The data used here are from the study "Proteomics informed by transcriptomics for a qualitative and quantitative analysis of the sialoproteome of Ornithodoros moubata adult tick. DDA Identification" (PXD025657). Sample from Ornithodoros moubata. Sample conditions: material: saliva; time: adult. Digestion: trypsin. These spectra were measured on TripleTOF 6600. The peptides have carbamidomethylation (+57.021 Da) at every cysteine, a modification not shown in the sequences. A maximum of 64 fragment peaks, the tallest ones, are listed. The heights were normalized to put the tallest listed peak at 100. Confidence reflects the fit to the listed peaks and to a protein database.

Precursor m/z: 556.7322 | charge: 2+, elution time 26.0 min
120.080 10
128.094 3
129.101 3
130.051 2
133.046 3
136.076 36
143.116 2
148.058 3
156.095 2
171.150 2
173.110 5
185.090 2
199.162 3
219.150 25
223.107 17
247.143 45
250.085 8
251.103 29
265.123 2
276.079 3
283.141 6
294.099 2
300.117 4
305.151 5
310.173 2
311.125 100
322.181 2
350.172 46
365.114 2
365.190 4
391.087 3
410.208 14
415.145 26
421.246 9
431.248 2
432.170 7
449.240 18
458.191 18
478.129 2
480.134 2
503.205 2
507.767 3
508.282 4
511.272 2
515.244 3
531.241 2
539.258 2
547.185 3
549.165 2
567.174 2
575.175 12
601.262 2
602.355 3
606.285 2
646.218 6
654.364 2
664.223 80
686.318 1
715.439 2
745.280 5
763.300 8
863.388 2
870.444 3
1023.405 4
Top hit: SYVVPSDDCA
Certainty: 99%
Mods: only the fixed ones; Chemical formula: C46H69N11O19S; Calculated mass: 1111.4492 Da; Mass error: +0.6 ppm; Intensity explained: 50%; Backbone bonds with an ion: 8 of 9; Source protein: Lipoprotein (A0A1Z5KX70); Taxon: Ornithodoros moubata; Neutral mass: 1111.450 Da; Order not shown by the fragments: S1-Y2
Fragment ions: 136.076 [immonium Y]; 223.107 [a2+]; 250.085 [y2+]; 251.103 [b2+]; 322.181 [a3+]; 350.172 [b3+]; 365.114 [y3+]; 415.145 [internal PSDD]; 421.246 [a4+]; 449.240 [b4+]; 480.134 [y4+]; 549.165 [y5-H2O+]; 567.174 [y5+]; 575.175 [internal PSDDC]; 646.218 [y6-H2O+]; 664.223 [y6+]; 745.280 [y7-H2O+]; 763.300 [y7+]; 863.388 [b8+]; 1023.405 [b9+]